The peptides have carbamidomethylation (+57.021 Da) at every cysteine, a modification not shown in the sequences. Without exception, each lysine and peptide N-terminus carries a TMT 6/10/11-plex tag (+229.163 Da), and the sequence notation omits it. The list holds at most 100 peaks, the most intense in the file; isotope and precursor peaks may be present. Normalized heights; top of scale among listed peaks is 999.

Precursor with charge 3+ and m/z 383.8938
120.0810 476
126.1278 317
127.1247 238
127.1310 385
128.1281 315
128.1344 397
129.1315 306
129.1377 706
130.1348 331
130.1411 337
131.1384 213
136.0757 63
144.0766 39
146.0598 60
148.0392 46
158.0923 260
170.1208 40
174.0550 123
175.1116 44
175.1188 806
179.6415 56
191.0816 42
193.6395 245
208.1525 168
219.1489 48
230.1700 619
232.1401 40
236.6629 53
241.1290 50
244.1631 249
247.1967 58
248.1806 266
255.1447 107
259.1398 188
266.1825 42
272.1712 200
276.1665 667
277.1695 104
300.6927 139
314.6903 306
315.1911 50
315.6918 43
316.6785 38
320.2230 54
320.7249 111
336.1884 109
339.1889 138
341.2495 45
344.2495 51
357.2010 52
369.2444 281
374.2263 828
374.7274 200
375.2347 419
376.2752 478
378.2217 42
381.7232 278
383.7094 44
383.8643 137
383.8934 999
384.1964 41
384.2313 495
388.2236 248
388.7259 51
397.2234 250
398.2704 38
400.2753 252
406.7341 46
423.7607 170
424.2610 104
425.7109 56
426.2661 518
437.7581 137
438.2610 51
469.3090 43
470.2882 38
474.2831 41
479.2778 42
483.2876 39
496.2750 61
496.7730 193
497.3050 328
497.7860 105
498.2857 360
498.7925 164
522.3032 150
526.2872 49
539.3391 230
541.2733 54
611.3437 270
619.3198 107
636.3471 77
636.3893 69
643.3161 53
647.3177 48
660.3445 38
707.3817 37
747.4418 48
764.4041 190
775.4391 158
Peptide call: RGANFVTR, probability 0.99
Modified residues: only the fixed ones
Formula: C47[13C]4H85N16[15N]O13
Calculated mass: 1148.6617 Da
Share of listed intensity explained: 61%
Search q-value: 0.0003
From protein: GDP-mannose 4,6 dehydratase (GMDS, O60547)
Position in protein: 214-221
Species: Homo sapiens
Neutral mass: 1148.660 Da
Fragment ions: Imm-F (120.08), reporter ion (126.13), reporter ion (127.12), reporter ion (127.13), reporter ion (128.13), reporter ion (128.13), reporter ion (129.13), reporter ion (129.14), reporter ion (130.13), reporter ion (130.14), reporter ion (131.14), y1-NH3 (158.09), y1 (175.12), b1++ (193.64), cleaved tag (230.17), y2-NH3 (259.14), y2 (276.17), y2 isotope (277.17), b4++ (314.69), b4++ isotope (315.19), y3 (375.23), p-NH3+++ (378.22), p+++ (383.89), p+++ isotope (384.23), b5++ (388.22), b5++ isotope (388.73), b2-NH3 (426.27), b6++ (437.76), b6++ isotope (438.26), b7-H2O++ (479.28), b3-NH3 (497.31), y4 (522.30), b4-NH3 (611.34), y5-NH3 (619.32), y5 (636.35), y6 (707.38), a5 (747.44), y7 (764.40), b5 (775.44)

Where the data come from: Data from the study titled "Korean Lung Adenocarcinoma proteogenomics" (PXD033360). The origin of the sample is Homo sapiens. Sample details: material: lung tissue; clinical group: never-smoker lung adenocarcinoma without EGFR or ALK alteration; extract: tryptic peptides, high-pH reversed-phase fraction, global proteome; fraction: 18. The proteins were cleaved with trypsin. MS/MS on Q Exactive, fragmentation by HCD.